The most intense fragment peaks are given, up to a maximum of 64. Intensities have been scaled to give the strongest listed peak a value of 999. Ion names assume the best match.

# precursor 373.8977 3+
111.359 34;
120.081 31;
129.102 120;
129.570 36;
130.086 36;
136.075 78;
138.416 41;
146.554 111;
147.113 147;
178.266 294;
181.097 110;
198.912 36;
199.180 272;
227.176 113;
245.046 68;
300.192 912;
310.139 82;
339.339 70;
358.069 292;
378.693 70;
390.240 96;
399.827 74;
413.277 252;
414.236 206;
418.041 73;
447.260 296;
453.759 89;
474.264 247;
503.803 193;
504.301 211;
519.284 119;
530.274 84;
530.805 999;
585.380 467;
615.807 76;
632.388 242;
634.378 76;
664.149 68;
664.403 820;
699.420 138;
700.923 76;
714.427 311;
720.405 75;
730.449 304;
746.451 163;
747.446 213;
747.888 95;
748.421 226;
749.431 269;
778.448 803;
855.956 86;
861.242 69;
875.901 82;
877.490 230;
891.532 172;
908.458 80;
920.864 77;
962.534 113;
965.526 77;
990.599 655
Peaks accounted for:
| m/z | ion |
|---|---|
| 147.11 | y1 +K |
| 730.45 | y6 |
| 447.26 | y7 2+ +Y |
| 503.80 | y8 2+ +L |
| 585.38 | z5 |
| 714.43 | z6 +E |
| 877.49 | z7 +Y |
| 227.18 | b2 +LL |
| 390.24 | b3 +Y |
| 519.28 | b4 +E |
| 664.40 | c5 |
| 778.45 | c6 +N |
| 891.53 | c7 +L |
| 990.60 | c8 +V |
| 129.10 | y1-H2O |
| 130.09 | y1-NH3 |
| 199.18 | a2 |
| 136.08 | Imm-Y |
| 504.30 | y8 2+ M+1 |
First choice: LLYEKNLVK
Estimated probability: 99%
Theoretical neutral mass: 1118.6699 Da
Precursor error: +1.2 ppm
Share of listed intensity explained: 46%
Bonds covered: 8 of 8
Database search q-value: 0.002
Protein: Beta-galactoside alpha-2,6-sialyltransferase 1 (ST6GAL1, P15907)
Residues: 372-380
Protein's organism: Homo sapiens
Precursor neutral mass: 1118.671 Da

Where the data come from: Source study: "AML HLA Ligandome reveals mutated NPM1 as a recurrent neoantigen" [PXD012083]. The sample under study is from Homo sapiens. A protease was not used on the sample before the peptides were measured. Spectra were acquired by EThcD fragmentation.